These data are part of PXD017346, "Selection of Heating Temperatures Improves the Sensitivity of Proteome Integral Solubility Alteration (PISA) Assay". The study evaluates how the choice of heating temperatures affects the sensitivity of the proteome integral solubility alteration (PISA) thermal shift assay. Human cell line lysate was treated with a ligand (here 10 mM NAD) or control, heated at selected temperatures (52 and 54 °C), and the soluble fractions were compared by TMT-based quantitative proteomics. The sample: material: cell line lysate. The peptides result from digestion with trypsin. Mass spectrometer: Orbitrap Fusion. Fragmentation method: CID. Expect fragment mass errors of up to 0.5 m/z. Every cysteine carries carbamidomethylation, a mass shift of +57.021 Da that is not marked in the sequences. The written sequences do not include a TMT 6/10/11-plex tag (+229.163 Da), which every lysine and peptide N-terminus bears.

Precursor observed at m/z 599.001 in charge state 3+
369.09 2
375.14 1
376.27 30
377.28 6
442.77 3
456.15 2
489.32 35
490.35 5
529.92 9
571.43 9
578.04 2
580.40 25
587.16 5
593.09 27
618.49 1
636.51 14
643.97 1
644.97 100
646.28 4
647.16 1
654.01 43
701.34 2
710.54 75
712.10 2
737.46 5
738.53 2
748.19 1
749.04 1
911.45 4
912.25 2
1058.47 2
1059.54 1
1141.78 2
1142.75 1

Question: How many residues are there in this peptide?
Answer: 11 residues.

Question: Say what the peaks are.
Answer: 376.27 = y1 | 377.28 = y1 13C | 442.77 = y5^2+ | 489.32 = y2 | 490.35 = y2 13C | 529.92 = b7^2+ | 571.43 = b8-H2O^2+ | 580.40 = b8^2+ | 593.09 = prec-H2O^3+ | 636.51 = y3 | 644.97 = b9-H2O^2+ | 654.01 = b9^2+ | 710.54 = b10^2+ | 737.46 = y4 | 738.53 = y4 13C | 911.45 = b6 | 912.25 = b6 13C | 1058.47 = b7 | 1059.54 = b7 13C

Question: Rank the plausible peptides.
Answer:
  LSCSAYFTFLK - 0.99